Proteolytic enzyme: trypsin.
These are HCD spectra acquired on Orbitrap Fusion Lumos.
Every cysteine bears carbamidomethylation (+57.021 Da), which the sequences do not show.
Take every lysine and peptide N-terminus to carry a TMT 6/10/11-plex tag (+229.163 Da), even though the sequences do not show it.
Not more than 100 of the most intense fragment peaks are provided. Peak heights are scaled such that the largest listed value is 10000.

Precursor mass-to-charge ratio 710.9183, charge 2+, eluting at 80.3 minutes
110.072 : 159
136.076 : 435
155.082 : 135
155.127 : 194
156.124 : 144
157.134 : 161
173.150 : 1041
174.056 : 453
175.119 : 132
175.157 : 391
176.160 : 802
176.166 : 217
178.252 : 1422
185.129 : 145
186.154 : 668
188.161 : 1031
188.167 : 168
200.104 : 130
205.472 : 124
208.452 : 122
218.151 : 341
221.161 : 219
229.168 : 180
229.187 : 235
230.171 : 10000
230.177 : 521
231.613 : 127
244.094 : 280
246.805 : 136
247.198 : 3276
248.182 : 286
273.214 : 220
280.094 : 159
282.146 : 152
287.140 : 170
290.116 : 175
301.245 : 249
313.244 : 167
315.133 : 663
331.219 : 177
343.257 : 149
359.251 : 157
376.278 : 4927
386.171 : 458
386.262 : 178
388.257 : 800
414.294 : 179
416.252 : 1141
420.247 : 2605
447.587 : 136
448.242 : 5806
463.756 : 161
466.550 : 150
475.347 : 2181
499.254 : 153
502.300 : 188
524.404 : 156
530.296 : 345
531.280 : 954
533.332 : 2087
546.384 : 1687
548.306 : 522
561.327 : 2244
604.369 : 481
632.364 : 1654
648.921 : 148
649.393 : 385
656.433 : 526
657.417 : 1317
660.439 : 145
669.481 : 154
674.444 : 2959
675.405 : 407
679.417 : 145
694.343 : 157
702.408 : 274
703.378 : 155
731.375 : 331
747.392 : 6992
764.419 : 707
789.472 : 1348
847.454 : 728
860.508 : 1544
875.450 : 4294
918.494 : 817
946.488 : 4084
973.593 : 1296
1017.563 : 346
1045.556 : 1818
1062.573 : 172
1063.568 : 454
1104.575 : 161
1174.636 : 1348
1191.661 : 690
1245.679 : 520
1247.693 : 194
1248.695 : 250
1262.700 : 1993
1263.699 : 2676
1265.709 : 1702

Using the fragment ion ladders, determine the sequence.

The neutral mass is 1419.822 Da for the 2+ precursor at m/z 710.9183.

The y series is read from the C-terminus and starts from water plus a proton (19.018):
y1 376.278: +357.260 = K(+229.16)
y2 475.347: +99.069 = V
y3 546.384: +71.037 = A
y4 674.444: +128.060 = Q
y5 789.472: +115.028 = D
y6 860.508: +71.036 = A
y7 973.593: +113.085 = L/I
Intact peptide (MH+) less the final y ion: 447.24 = maybe A + M(+15.99), or M + S, after taking off the terminal +229.16; order not shown

Stepping through the b ions from the N-terminus, beginning from a proton (1.007):
b? 448.242: +447.235 = maybe A + M(+15.99), or M + S, after taking off the terminal +229.16; order not shown
b? 561.327: +113.085 = L/I
b? 632.364: +71.037 = A
b? 747.392: +115.028 = D
b? 875.450: +128.058 = Q
b? 946.488: +71.038 = A
b? 1045.556: +99.068 = V
The last b ion falls 357.26 short of MH+ minus water, which corresponds to K(+229.16)

Reading, N- to C-terminus: [gap 447.235]LADQAVK (unresolved stretches are given as masses). I and L are not distinguished.

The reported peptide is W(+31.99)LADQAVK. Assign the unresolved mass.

Gap 447.235 -> (+229.16)-W(+31.99) (447.232)
Peptide mass: 1419.813 Da (calculated).

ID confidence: highly likely, 90%
Peak assignments:
- internal LA-CO, 157.134
- internal LA, 185.129
- internal QA, 200.104
- cleaved tag, 230.171
- internal DQ, 244.094
- internal ADQ, 315.133
- y1-NH3, 359.251
- y1, 376.278
- internal ADQA, 386.171
- a1, 420.247
- b1, 448.242
- y2, 475.347
- a2, 533.332
- y3, 546.384
- b2, 561.327
- a3, 604.369
- b3, 632.364
- y4-H2O, 656.433
- y4-NH3, 657.417
- y4, 674.444
- precursor-NH3(2+), 702.408
- b4, 747.392
- y5, 789.472
- a5, 847.454
- y6, 860.508
- b5, 875.450
- a6, 918.494
- b6, 946.488
- y7, 973.593
- a7, 1017.563
- b7, 1045.556